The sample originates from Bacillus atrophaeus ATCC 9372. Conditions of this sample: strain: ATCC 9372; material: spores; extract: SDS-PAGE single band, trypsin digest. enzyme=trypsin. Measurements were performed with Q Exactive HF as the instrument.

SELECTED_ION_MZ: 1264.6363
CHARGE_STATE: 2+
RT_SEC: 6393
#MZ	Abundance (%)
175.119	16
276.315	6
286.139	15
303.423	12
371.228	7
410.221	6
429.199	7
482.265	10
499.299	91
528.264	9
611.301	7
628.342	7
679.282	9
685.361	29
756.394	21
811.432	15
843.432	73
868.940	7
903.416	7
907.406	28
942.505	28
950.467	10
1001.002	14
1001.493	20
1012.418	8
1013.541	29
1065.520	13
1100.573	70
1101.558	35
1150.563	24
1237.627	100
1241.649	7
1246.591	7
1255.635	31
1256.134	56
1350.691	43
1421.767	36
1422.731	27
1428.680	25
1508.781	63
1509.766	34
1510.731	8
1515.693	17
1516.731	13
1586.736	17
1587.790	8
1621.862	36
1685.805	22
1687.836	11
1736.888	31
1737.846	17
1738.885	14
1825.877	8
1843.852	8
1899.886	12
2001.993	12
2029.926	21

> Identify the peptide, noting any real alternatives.
VEGLETYDLSALHSAVSAGEPLNR
Match confidence: very strong

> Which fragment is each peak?
y1: 175.119
y4: 499.299
y5: 628.342
y6: 685.361
y7: 756.394
y8: 843.432
y9: 942.505
y10: 1013.541
y11: 1100.573
y12: 1237.627
y13: 1350.691
y14: 1421.767
y15: 1508.781
y16: 1621.862
y16^2+: 811.432
y17: 1736.888
y17^2+: 868.940
y18^2+: 950.467
y19^2+: 1001.002
y20^2+: 1065.520
y22^2+: 1150.563
b3: 286.139
b5: 528.264
b8: 907.406
b13: 1428.680
b16: 1685.805
y4-NH3: 482.265
b6-H2O: 611.301
b18-H2O: 1825.877
precursor-H2O^2+: 1255.635
precursor-NH3^2+: 1256.134
int EGLE: 429.199

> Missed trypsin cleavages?
No.

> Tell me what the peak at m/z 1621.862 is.
The identity of the m/z 1621.862 peak is y16: the last 16 residues (LSALHSAVSAGEPLNR), charge 1+.

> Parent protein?
Acyl-coenzyme A synthetase (BATR1942_12515, A0ABM5LZX6), residues 278 to 301.